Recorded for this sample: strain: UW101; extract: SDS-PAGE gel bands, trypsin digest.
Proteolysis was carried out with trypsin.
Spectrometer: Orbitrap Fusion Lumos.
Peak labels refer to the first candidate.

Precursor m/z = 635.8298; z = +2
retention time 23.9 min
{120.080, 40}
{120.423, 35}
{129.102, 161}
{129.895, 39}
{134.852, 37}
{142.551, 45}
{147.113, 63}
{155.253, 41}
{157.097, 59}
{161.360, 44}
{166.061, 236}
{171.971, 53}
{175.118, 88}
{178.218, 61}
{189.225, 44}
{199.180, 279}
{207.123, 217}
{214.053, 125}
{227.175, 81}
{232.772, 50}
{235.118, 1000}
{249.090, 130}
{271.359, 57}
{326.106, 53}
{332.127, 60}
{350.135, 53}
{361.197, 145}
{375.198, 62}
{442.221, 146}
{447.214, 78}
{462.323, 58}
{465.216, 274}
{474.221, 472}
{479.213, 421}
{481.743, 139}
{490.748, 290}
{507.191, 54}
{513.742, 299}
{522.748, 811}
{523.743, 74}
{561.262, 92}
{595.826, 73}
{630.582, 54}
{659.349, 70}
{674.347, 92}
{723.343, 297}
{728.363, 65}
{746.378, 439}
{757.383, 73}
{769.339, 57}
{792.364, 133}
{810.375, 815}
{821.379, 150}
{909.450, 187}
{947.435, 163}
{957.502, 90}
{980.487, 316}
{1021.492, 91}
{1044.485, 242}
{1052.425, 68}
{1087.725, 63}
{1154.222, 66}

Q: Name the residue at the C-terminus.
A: Arginine, symbol R.

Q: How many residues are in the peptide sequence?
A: Residue count: 11.

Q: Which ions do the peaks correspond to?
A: [(810.375, "y7+"), (522.748, "y9++"), (474.221, "y8++"), (746.378, "y7-CH4SO+"), (980.487, "y9-CH4SO+"), (513.742, "y9-H2O++"), (723.343, "y6+"), (490.748, "y9-CH4SO++"), (199.180, "a2+"), (465.216, "y8-H2O++"), (1044.485, "y9+"), (947.435, "y8+"), (442.221, "y8-CH4SO++"), (792.364, "y7-H2O+"), (175.118, "y1+"), (227.175, "b2+"), (659.349, "y6-CH4SO+")]

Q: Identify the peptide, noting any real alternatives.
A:
#1 LIPHSSSLM[Oxidation]NR: 99%
Likely co-fragmented peptide: TM[Oxidation]TVM[Oxidation]LGENNK, 2+, precursor 635.29. Ions: y1+ 147.113, b2+ 249.090, b3+ 350.135, y3+ 375.198, y5+ 561.262, y6+ 674.347, y7+ 821.379, y9+ 1021.492